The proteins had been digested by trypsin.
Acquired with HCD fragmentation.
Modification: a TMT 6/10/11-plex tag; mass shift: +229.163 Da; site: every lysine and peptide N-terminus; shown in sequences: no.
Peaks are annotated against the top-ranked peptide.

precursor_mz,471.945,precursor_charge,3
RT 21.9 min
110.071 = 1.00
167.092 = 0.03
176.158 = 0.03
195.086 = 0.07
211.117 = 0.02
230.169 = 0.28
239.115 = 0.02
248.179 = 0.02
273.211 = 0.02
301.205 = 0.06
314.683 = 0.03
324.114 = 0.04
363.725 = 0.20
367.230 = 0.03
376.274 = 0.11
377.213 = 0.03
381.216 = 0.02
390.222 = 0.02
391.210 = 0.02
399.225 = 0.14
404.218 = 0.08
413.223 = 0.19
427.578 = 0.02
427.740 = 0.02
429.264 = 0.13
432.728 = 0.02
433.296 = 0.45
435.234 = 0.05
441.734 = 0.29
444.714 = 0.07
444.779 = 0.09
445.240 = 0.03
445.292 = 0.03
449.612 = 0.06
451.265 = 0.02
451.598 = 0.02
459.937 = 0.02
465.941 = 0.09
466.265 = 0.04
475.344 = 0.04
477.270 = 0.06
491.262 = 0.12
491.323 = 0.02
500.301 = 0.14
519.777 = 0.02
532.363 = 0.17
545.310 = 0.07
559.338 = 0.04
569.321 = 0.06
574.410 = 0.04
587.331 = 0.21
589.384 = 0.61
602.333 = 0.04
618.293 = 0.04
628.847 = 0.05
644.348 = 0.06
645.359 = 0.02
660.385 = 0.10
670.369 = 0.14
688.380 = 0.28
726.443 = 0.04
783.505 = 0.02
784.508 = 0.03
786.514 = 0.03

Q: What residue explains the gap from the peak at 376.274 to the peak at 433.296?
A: Gap: 57.022 | Match: glycine (G) | Residue mass: 57.021

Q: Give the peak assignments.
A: imm H at 110.071, int HG-28 at 167.092, int HG at 195.086, int TH-28 at 211.117, intact tag at 230.169, int TH at 239.115, a_1 at 273.211, b_1 at 301.205, y_5(2+) at 363.725, y_1 at 376.274, b_6-18(2+) at 404.218, b_6(2+) at 413.223, b_2 at 429.264, b_7-18(2+) at 432.728, y_2 at 433.296, b_7(2+) at 441.734, precursor-18(3+) at 465.941, precursor-17(3+) at 466.265, b_8(2+) at 491.262, b_3 at 500.301, b_9(2+) at 519.777, y_3 at 532.363, a_4 at 559.338, b_4-18 at 569.321, b_4 at 587.331, y_4 at 589.384, a_5 at 660.385, b_5-18 at 670.369, b_5 at 688.380, y_5 at 726.443

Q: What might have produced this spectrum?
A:
* AQASTHGVGK (90%)

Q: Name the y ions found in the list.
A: y1, y2, y3, y4 and y5.

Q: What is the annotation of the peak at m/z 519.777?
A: The peak at m/z 519.777 is the ion b_9(2+), which here means the first 9 residues (AQASTHGVG), charge 2+.

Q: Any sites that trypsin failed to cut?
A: No missed sites.